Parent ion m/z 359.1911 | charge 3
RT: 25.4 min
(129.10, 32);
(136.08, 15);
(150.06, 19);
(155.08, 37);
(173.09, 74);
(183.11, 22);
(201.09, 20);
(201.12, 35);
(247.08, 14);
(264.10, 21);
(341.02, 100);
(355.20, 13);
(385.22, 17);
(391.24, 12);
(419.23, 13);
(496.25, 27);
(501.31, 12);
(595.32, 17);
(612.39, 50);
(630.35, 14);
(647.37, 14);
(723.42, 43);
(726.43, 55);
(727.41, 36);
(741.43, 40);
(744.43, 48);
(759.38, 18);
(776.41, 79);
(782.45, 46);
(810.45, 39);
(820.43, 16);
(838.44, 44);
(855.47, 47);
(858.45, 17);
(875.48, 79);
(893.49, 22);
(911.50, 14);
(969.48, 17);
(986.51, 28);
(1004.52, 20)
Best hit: AEVERVKNM
Confidence in the match: near certain
Other possibilities: n/a
Modifications: none
Chemical formula: C44H78N14O15S
Calculated monoisotopic mass: 1074.5492 Da
Precursor mass error: +2.1 ppm
Explained intensity: 33%
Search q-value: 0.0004
Taxon: Homo sapiens
Residues the ladder does not order: R5-K7
What each peak is: 875.48 y7, 776.41 y6, 173.09 a2, 986.51 y8-H2O, 264.10 y2, 201.09 b2, 1004.52 y8, 150.06 y1, 759.38 y6-NH3, 858.45 y7-NH3, 385.22 internal-VER, 247.08 y2-NH3, 647.37 y5

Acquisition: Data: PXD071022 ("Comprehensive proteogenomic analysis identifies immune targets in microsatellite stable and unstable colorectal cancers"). Sample origin: Homo sapiens. Sample conditions: material: primary tumor tissue (colon); clinical group: colorectal signet ring cell carcinoma; extract: HLA class I peptides (W6/32 immunoprecipitation). No protease was used to prepare these peptides. The data come from Orbitrap Ascend.